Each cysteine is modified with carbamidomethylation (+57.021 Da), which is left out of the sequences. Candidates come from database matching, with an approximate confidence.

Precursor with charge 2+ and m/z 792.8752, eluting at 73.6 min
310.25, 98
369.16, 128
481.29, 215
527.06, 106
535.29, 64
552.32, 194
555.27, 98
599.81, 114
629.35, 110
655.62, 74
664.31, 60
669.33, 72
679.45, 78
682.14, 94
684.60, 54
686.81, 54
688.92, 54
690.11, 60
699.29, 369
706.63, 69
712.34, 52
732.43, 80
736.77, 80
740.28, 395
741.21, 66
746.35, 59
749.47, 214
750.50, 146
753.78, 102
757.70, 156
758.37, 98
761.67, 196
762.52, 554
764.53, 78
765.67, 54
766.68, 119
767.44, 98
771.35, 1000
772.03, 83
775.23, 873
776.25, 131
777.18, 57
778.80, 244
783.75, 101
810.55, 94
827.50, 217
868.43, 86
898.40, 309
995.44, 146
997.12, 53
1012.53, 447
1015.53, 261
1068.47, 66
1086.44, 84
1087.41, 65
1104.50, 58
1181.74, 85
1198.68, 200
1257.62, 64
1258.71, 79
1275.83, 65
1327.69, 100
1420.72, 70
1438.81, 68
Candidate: EQEWNAQFAK[+43.0058]YK
How sure: 0.90
Competing matches: none
Precursor mass error: -0.6 ppm | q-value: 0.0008 | Species: Bacillus subtilis | Neutral mass: 1583.736 Da | Residues whose order the peaks leave open: E1-Q2, Y11-K12
Fragment annotation:
310.25, 98 [y2]
369.16, 128 [b3-H2O]
481.29, 215 [y3]
527.06, 106 [none]
535.29, 64 [y4-NH3]
552.32, 194 [y4]
555.27, 98 [b4-H2O]
599.81, 114 [y9^2]
629.35, 110 [none]
655.62, 74 [none]
664.31, 60 [y10^2]
669.33, 72 [b5-H2O]
679.45, 78 [none]
682.14, 94 [none]
684.60, 54 [none]
686.81, 54 [none]
688.92, 54 [none]
690.11, 60 [none]
699.29, 369 [y5]
706.63, 69 [none]
712.34, 52 [none]
732.43, 80 [none]
736.77, 80 [none]
740.28, 395 [b6-H2O]
741.21, 66 [none]
746.35, 59 [none]
749.47, 214 [none]
750.50, 146 [none]
753.78, 102 [none]
757.70, 156 [none]
758.37, 98 [b6]
761.67, 196 [none]
762.52, 554 [none]
764.53, 78 [none]
765.67, 54 [none]
766.68, 119 [none]
767.44, 98 [none]
771.35, 1000 [none]
772.03, 83 [none]
775.23, 873 [none]
776.25, 131 [none]
777.18, 57 [none]
778.80, 244 [none]
783.75, 101 [prec-H2O^2]
810.55, 94 [none]
827.50, 217 [y6]
868.43, 86 [b7-H2O]
898.40, 309 [y7]
995.44, 146 [y8-NH3]
997.12, 53 [none]
1012.53, 447 [y8]
1015.53, 261 [b8-H2O]
1068.47, 66 [none]
1086.44, 84 [b9-H2O]
1087.41, 65 [none]
1104.50, 58 [b9]
1181.74, 85 [none]
1198.68, 200 [y9]
1257.62, 64 [b10-H2O]
1258.71, 79 [b10-NH3]
1275.83, 65 [none]
1327.69, 100 [y10]
1420.72, 70 [b11-H2O]
1438.81, 68 [none]

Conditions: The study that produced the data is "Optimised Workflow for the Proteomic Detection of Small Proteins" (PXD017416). Taxonomy: Bacillus subtilis subsp. subtilis str. 168. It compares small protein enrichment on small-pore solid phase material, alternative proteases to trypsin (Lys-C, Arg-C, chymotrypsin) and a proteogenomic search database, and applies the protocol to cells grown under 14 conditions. Sample conditions: strain: 168 trp+; material: cells; extract: Lys-C digest; method: LTQ Orbitrap Elite, CID. Peptides were produced with trypsin as the protease. Peptides were fragmented with CID. Expect fragment mass errors of up to 0.5 m/z.